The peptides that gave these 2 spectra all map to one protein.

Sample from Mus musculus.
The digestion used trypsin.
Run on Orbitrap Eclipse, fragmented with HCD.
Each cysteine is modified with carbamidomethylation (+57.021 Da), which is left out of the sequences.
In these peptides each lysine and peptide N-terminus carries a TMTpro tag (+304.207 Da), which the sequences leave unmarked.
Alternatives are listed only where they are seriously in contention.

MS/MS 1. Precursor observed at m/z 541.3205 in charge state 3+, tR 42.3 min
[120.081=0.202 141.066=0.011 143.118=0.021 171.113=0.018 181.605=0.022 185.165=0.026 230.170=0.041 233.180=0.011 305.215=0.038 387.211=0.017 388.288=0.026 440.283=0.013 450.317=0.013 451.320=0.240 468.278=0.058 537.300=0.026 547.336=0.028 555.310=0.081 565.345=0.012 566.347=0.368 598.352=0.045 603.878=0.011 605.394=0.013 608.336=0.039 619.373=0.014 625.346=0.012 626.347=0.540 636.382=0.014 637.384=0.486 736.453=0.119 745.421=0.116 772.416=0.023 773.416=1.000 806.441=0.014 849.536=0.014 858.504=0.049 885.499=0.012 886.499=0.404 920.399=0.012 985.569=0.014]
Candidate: YSAFLVADK
Match probability: 0.99
Competing matches: none found
Annotation: 120.08 = immonium F, 143.12 = internal-VA-CO, 171.11 = internal-VA, 305.22 = cleaved tag, 440.28 = a1, 451.32 = y1, 468.28 = b1, 537.30 = b2-H2O, 555.31 = b2, 566.35 = y2, 598.35 = a3, 608.34 = b3-H2O, 619.37 = y3-H2O, 626.35 = b3, 637.38 = y3, 736.45 = y4, 745.42 = a4, 773.42 = b4, 849.54 = y5, 858.50 = a5, 886.50 = b5, 985.57 = b6

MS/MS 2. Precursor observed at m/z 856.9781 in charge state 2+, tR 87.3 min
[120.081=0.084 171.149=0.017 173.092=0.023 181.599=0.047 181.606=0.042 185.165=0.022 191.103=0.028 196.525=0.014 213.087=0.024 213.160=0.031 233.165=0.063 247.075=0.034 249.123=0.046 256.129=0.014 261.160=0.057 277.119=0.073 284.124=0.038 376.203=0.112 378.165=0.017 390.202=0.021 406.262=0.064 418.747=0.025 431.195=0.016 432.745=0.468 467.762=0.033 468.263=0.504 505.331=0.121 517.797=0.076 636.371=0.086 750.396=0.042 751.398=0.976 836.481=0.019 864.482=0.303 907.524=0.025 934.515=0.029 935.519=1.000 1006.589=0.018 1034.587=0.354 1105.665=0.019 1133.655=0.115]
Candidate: TVMDLAVVLFETA
Match probability: 0.99
Competing matches: none found
Annotation: 120.08 = immonium F, 173.09 = y2-H2O, 185.17 = internal-VL-CO, 191.10 = y2, 213.16 = internal-VL, 233.17 = internal-LF-CO, 247.08 = internal-MD, 249.12 = internal-FE-CO, 261.16 = internal-LF, 277.12 = internal-FE, 378.17 = internal-FET, 390.20 = internal-LFE, 406.26 = b1, 431.20 = internal-MDLA, 505.33 = b2, 636.37 = b3, 751.40 = b4, 864.48 = b5, 907.52 = a6, 935.52 = b6, 1006.59 = a7, 1034.59 = b7, 1105.67 = a8, 1133.66 = b8

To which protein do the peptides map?
Endoplasmin (Hsp90b1, P08113).

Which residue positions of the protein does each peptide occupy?
YSAFLVADK (200-208), TVMDLAVVLFETA (709-721).

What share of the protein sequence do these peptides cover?
Residues covered: 22; residues in the protein: 802; coverage: 3%.